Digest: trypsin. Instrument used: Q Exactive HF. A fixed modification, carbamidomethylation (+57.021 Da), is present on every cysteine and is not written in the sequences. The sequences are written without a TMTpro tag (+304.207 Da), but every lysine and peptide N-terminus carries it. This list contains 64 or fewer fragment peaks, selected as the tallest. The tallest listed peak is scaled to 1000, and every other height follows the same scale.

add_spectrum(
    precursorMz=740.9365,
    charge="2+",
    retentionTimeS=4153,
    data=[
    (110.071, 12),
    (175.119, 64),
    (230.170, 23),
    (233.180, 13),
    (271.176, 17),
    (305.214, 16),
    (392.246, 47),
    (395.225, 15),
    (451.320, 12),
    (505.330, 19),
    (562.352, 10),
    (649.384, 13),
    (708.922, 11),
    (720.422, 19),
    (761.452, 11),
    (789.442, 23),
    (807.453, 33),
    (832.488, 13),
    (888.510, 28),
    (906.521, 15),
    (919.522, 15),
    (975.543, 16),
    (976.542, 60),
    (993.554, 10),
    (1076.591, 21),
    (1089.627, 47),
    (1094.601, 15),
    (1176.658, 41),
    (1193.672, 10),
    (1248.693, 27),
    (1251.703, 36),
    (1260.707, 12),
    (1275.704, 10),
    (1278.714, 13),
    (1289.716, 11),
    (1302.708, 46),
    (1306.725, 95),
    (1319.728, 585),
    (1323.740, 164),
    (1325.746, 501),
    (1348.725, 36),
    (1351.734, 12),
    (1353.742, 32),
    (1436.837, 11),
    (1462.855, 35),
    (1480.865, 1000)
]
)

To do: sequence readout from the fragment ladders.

The precursor is at m/z 740.9365, its charge is 2+, and its neutral mass is 1479.858 Da.

Stepping through the y ions from the C-terminus, beginning from water plus a proton (19.018):
y1 175.119: +156.101 = R
y(n) 761.452: +586.333 = a gap that this step does not resolve
y(n) 832.488: +71.036 = A
y(n) 919.522: +87.034 = S
y(n) 976.542: +57.020 = G
y(n) 1089.627: +113.085 = L/I
Final y -> MH+: 391.24 = S with the terminal +304.21

The b ions, taken from the N-terminus, build up from a proton (1.007):
b1 392.246: +391.239 = S with the terminal +304.21
b2 505.330: +113.084 = L/I
b3 562.352: +57.022 = G
b4 649.384: +87.032 = S
b5 720.422: +71.038 = A
b6 807.453: +87.031 = S
b7 906.521: +99.068 = V
b8 993.554: +87.033 = S
b9 1094.601: +101.047 = T
b10 1193.672: +99.071 = V
What remains between the final b ion and the whole peptide (MH+, less water)? 269.18 = a gap that could be L/I + R

Across the two ladders, b 1193.672 to the complement of y 175.119: 113.08 = L/I

The matched peptide is SIGSASVSTVLR, calculated mass 1479.858 Da. The steps do not tell L from I, so the letters chosen there are not shown by the ladders.

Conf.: very strong
Fragment annotation: 175.119 = y1, 761.452 = y7, 832.488 = y8, 919.522 = y9, 976.542 = y10, 1089.627 = y11, 392.246 = b1, 505.330 = b2, 562.352 = b3, 649.384 = b4, 720.422 = b5, 807.453 = b6, 906.521 = b7, 993.554 = b8, 1094.601 = b9, 1193.672 = b10, 271.176 = y2-NH3, 789.442 = b6-H2O, 888.510 = b7-H2O, 975.543 = b8-H2O, 1076.591 = b9-H2O, 1480.865 = parent, 305.214 = cleaved tag